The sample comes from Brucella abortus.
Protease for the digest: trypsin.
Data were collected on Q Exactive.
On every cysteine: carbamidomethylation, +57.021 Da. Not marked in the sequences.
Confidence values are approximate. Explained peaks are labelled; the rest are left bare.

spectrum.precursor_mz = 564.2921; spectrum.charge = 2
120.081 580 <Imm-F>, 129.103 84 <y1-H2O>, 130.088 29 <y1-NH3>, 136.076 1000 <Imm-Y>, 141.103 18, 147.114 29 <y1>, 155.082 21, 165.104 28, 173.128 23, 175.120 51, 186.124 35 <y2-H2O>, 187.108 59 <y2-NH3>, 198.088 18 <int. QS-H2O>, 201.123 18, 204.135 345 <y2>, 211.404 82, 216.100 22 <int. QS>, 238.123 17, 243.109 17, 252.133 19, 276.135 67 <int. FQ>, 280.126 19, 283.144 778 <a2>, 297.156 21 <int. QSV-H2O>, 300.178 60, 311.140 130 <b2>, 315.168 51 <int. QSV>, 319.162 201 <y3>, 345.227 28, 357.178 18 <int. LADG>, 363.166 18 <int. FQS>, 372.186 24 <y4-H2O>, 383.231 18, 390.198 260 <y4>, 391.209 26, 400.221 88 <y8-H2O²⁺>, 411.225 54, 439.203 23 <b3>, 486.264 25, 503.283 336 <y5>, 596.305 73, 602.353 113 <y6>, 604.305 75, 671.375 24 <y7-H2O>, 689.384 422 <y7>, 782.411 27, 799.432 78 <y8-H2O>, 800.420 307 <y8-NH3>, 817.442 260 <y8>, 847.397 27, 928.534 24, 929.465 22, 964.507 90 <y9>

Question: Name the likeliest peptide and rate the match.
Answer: YFQSVLADGK
How sure: high

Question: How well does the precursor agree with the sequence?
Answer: The theoretical value, m/z 564.2902, yields a relative error of +3.3 ppm.